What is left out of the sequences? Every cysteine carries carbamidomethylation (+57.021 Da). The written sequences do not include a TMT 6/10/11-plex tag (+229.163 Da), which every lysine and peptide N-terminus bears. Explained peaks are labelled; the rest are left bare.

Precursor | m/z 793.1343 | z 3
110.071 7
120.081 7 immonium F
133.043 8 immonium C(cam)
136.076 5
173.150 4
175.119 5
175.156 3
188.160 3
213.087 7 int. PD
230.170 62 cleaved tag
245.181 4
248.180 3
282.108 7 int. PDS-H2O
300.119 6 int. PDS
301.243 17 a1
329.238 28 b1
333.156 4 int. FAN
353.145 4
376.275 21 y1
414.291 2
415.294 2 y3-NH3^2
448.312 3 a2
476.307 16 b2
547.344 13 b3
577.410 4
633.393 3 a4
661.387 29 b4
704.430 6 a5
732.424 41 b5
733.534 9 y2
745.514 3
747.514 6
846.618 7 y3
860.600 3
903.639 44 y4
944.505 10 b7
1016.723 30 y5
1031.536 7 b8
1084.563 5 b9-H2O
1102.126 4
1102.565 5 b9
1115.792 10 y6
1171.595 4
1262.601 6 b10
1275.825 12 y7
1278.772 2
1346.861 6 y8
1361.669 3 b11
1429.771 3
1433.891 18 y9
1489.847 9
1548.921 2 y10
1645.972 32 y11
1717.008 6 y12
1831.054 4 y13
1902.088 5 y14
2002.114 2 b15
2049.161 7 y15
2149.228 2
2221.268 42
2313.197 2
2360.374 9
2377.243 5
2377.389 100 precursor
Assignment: VFANAPDSACVIGLKK
Estimated probability: 99%
Modifications: only the fixed ones
Calculated mass: 2376.3808 Da
Share of listed intensity explained: 82%
Backbone bonds with an ion: 15 of 15
Species: Homo sapiens
Stretches of unproven order: none

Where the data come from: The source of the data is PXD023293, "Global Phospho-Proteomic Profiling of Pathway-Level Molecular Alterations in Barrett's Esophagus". Organism of origin: Homo sapiens. Conditions of this sample: material: esophageal biopsy; multiplexed: Barrett's esophagus, paired adjacent normal and non-Barrett's control biopsies. Proteins were digested with trypsin. The spectra were recorded on Q Exactive HF-X. The software merged each recognised isotope cluster into one peak at charge 1.